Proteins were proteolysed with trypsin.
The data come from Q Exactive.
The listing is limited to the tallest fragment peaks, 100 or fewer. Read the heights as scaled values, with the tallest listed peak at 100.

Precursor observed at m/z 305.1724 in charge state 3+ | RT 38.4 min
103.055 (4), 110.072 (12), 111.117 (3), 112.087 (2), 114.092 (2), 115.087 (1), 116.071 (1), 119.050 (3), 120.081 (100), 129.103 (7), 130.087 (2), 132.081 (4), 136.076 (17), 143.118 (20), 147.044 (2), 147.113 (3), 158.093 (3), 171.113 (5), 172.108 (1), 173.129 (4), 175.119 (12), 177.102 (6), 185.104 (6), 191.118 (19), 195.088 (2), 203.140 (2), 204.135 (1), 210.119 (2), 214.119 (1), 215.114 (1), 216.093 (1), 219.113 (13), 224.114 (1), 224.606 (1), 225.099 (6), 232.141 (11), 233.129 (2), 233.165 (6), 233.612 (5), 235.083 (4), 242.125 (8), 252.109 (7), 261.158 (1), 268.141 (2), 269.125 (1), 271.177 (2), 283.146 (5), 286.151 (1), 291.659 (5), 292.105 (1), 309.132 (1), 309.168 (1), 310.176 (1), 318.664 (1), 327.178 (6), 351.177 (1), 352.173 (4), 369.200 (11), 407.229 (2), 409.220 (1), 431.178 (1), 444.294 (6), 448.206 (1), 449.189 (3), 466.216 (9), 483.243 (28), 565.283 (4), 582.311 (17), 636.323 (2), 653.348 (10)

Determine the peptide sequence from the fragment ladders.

Since the precursor at m/z 305.1724 has charge 3+, its neutral mass is 912.495 Da.

Stepping through the y ions from the C-terminus, beginning from water plus a proton (19.018):
y1 175.119: +156.101 = R
y2 232.141: +57.022 = G
y3 369.200: +137.059 = H
y4 483.243: +114.043 = N
y5 582.311: +99.068 = V
y6 653.348: +71.037 = A
Delta (MH+ - last y): 260.15 = a gap that may be F + L/I (this step gives no order)

These steps get as far as [gap 260.15]AVNHGR, leaving the gaps open.

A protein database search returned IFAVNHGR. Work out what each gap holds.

260.15: IF, 260.152 by calculation
Peptide mass: 912.493 Da (calculated).

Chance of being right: 0.99
Fragment matches:
- immonium F, 120.08
- y4, 483.24
- AV-CO internal, 143.12
- FA-CO internal, 191.12
- y5, 582.31
- FA internal, 219.11
- immonium H, 110.07
- y1, 175.12
- y3, 369.20
- y2, 232.14
- y6, 653.35
- y4-NH3, 466.22
- y4++, 242.13
- NH internal, 252.11
- y3++, 185.10
- a2, 233.17
- y6++, 327.18
- y5-NH3++, 283.15
- AV internal, 171.11
- y4-NH3++, 233.61
- y5++, 291.66
- y3-NH3, 352.17
- y5-NH3, 565.28
- y1-NH3, 158.09
- HG internal, 195.09
- immonium R-NH3, 112.09
- y6-NH3, 636.32
- VN internal, 214.12
- VNH internal, 351.18
- NH-CO internal, 224.11
- b2, 261.16
- y2-NH3, 215.11
- NHG internal, 309.13
- y6-NH3++, 318.66